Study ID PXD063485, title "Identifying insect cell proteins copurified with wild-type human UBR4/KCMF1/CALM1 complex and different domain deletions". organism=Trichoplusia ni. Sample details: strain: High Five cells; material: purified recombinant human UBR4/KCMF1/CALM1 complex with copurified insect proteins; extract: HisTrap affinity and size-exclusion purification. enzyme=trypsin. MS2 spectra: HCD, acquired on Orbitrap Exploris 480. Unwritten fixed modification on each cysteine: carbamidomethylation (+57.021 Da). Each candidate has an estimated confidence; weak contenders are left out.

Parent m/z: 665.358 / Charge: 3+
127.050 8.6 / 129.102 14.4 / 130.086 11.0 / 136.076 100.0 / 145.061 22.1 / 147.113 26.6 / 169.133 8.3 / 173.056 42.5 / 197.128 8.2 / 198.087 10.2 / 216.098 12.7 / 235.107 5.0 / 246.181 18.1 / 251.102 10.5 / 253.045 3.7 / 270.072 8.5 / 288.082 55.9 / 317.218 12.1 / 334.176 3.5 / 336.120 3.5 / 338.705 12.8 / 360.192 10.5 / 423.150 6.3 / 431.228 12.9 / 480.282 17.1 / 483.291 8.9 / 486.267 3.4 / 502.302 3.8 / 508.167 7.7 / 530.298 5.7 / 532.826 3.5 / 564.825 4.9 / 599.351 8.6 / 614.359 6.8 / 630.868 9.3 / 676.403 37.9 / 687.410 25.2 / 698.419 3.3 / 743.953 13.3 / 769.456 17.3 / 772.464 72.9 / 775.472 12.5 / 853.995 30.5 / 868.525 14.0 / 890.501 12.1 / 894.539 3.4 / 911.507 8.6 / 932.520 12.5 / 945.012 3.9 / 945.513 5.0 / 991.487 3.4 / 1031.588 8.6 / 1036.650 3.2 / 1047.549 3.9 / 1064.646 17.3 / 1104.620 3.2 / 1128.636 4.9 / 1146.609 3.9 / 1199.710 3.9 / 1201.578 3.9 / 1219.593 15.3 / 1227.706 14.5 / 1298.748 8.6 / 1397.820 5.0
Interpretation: DGDYGIIRTLDVPVYAVK
Confidence in the match: near certain
Other contenders: -
Monoisotopic mass: 1993.0520 Da
Explained intensity: 75%
Backbone bonds with an ion: 15 of 17
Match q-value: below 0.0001
Protein: Coatomer subunit alpha (LOC113495443, A0A7E5VNQ1)
Precursor neutral mass: 1993.052 Da
Fragment annotation: y1-H2O (129.102), y1-NH3 (130.086), immonium Y (136.076), a2 (145.061), y1 (147.113), VP-CO internal (169.133), b2 (173.056), VP internal (197.128), YA internal (235.107), y2 (246.181), b3-H2O (270.072), b3 (288.082), y3 (317.218), YGI internal (334.176), GDY internal (336.120), y6++ (338.705), PVY internal (360.192), PVYA internal (431.228), y4 (480.282), RTLD internal (486.267), b5 (508.167), PVYAV internal (530.298), y11++ (630.868), y6 (676.403), y12++ (687.410), y13++ (743.953), y14++ (772.464), y7 (775.472), y15++ (853.995), y8 (890.501), y16++ (911.507), b9 (991.487), y10 (1104.620), b11-H2O (1201.578), b11 (1219.593)